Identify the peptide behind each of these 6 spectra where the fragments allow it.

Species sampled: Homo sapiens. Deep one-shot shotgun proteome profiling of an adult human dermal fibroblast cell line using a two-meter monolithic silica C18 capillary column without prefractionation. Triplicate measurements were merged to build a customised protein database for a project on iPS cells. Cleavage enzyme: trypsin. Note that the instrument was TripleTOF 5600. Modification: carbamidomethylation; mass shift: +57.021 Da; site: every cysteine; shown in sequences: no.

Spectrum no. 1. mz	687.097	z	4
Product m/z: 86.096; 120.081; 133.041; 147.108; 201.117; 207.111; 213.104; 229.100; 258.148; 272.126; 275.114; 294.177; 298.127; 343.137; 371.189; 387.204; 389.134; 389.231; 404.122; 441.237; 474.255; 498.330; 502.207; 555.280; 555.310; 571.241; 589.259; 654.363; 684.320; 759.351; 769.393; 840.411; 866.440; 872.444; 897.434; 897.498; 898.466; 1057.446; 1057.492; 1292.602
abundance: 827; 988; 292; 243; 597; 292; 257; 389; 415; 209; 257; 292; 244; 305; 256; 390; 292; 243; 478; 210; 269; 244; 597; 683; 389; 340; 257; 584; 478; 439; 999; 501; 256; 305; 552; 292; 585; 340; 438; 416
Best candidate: ISIPMCLSLGLVGLSFCGADVGGFFK
Est. probability: 0.60
Precursor neutral mass: 2744.359 Da
Annotation: y2 294.177 | y5 555.280 | y6 654.363 | y7 769.393 | y8 840.411 | y9 897.434 | y10 1057.492 | b6-H2O 684.320 | int CGAD 404.122 | L/I immonium 86.096 | F immonium 120.081 | C(cam) immonium 133.041

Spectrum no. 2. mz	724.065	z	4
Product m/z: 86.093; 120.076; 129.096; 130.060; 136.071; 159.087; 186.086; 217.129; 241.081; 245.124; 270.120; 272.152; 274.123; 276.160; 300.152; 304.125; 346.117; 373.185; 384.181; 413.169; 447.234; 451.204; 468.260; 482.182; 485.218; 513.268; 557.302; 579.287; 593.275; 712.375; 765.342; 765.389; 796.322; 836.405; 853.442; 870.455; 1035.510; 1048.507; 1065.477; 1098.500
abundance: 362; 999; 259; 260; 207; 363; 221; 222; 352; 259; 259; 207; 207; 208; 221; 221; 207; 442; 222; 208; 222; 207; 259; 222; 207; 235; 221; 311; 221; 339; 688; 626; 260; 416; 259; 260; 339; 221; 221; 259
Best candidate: STVYCNAIAQGGEEEWDFAWEQFR
Est. probability: 0.60
Precursor neutral mass: 2892.231 Da
Annotation: y4 579.287 | y6 836.405 | y8 1098.500 | b7 796.322

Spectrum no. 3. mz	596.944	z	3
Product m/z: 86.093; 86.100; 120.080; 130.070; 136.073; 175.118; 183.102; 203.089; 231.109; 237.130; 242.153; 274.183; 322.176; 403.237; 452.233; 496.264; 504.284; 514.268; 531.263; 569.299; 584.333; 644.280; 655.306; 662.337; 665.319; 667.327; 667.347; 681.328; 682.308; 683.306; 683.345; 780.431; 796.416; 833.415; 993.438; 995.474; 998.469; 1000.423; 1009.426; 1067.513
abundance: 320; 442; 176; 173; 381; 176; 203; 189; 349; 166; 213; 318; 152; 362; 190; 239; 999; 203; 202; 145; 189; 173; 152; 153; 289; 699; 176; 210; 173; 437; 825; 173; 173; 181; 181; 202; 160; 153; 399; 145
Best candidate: STLQTM[+15.9949]ESDIYTEVR
Est. probability: 0.90
Cleavages seen: 5 of 14
Protein: Cytoskeleton-associated protein 4 (CKAP4, Q07065)
Precursor neutral mass: 1787.810 Da
Annotation: y1 175.118 | y3 403.237 | y4 504.284 | y5 667.347 | y6 780.431 | b9 1009.426 | a3 274.183 | L/I immonium 86.100 | Y immonium 136.073

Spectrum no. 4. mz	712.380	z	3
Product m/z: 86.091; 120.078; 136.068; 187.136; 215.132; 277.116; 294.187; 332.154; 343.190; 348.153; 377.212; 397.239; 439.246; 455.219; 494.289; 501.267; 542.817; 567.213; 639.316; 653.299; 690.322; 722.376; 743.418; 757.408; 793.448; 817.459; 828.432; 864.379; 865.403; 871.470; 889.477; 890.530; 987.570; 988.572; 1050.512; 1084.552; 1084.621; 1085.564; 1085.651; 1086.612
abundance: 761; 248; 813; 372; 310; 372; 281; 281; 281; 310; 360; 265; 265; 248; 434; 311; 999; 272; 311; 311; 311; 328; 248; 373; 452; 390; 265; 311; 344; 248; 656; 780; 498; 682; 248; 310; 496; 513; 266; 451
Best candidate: TLQVVFEAYPPPTVLWFK
Est. probability: 0.90
Cleavages seen: 6 of 17
Protein: Platelet-derived growth factor receptor beta (PDGFRB, P09619)
Precursor neutral mass: 2134.118 Da
Annotation: y2 294.187 | y6 793.448 | y6++ 397.239 | y7 890.530 | y8 987.570 | y8++ 494.289 | y9 1084.621 | y9++ 542.817 | b7 817.459 | b8-NH3 871.470 | F immonium 120.078

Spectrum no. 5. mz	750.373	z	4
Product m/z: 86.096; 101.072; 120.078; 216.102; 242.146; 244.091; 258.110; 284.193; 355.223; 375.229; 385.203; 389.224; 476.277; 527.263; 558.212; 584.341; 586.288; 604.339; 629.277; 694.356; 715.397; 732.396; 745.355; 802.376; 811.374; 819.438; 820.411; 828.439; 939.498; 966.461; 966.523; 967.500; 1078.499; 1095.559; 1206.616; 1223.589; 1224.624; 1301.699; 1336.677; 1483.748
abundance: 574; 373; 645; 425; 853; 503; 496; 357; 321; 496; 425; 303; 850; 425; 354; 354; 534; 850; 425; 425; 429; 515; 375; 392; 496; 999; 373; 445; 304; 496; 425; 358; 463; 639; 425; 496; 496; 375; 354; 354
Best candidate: SSQSWSLAADAGLLQFLQEFSQQTISR
Est. probability: 0.90
Cleavages seen: 9 of 26
Precursor neutral mass: 2997.463 Da
Annotation: y3 375.229 | y4 476.277 | y5 604.339 | y6 732.396 | y7 819.438 | y9 1095.559 | y10 1223.589 | y11 1336.677 | y12 1483.748 | y9-NH3 1078.499 | y16-NH3++ 939.498 | int DAG 244.091 | int GLL 284.193 | L/I immonium 86.096 | Q immonium 101.072 | F immonium 120.078

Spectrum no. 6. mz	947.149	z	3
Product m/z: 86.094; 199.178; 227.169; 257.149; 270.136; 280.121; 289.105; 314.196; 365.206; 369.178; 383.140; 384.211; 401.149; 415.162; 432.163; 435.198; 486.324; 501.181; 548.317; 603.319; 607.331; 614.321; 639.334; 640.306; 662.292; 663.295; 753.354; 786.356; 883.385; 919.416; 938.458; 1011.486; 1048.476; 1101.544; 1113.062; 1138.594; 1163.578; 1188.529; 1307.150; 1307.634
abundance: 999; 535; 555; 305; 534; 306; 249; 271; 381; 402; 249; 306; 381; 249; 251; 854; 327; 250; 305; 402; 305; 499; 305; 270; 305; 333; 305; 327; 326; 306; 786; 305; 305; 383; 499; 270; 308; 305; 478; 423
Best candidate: LLSSLTGSWSLVHNGVSYYINLCQK
Est. probability: 0.90
Cleavages seen: 6 of 24
Protein: Cation-independent mannose-6-phosphate receptor (IGF2R, P11717)
Precursor neutral mass: 2838.425 Da
Annotation: y3 435.198 | y7 938.458 | y8 1101.544 | y19++ 1113.062 | y20++ 1163.578 | y23++ 1307.150 | a2 199.178 | L/I immonium 86.094